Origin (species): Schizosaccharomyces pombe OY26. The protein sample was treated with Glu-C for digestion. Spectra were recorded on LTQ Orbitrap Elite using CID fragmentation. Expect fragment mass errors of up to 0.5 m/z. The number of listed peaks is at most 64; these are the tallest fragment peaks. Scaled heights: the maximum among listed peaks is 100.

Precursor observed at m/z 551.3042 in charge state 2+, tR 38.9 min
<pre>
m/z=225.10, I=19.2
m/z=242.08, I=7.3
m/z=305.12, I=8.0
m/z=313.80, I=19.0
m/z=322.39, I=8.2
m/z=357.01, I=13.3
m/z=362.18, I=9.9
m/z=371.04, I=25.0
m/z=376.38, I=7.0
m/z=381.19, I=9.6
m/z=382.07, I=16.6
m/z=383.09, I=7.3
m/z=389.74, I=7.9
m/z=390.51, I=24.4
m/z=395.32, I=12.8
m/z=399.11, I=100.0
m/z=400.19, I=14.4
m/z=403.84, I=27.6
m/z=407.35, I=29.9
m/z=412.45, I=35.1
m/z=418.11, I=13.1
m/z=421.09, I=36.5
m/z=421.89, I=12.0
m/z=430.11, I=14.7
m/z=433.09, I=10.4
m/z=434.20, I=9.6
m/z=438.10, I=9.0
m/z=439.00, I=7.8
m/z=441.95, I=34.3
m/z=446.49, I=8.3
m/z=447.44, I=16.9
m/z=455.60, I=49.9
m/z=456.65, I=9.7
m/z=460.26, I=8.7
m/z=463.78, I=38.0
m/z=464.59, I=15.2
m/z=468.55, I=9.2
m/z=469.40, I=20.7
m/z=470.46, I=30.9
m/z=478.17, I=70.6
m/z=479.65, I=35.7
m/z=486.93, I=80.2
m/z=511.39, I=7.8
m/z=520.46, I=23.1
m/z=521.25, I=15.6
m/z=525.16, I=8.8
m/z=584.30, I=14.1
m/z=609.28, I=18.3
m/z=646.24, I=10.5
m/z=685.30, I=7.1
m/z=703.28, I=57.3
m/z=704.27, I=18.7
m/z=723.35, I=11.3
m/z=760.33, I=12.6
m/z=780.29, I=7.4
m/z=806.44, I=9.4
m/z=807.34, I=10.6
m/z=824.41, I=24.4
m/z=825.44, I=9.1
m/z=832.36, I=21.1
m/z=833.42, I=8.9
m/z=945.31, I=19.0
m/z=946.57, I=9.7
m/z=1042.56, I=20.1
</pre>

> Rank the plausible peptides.
RIEARNTLE 99%

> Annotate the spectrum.
362.18 [y3] | 703.28 [y6] | 832.36 [y7] | 945.31 [y8] | 399.11 [b3] | 421.09 [b7++] | 478.17 [b8++] | 685.30 [y6-H2O] | 381.19 [b3-H2O] | 382.07 [b3-NH3] | 609.28 [b5-NH3] | 723.35 [b6-NH3] | 824.41 [b7-NH3] | 242.08 [a2] | 400.19 [b3 M+1] | 704.27 [y6 M+1] | 825.44 [b7-NH3 M+1] | 833.42 [y7 M+1]

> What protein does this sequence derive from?
Endoplasmic reticulum chaperone BiP (bip1, P36604), residues 563 to 571.

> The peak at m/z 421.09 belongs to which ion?
Identity of m/z 421.09: b7++ - the first 7 residues (RIEARNT), charge 2+.

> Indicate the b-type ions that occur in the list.
b3, b7 and b8.

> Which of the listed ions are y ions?
y3, y6, y7 and y8.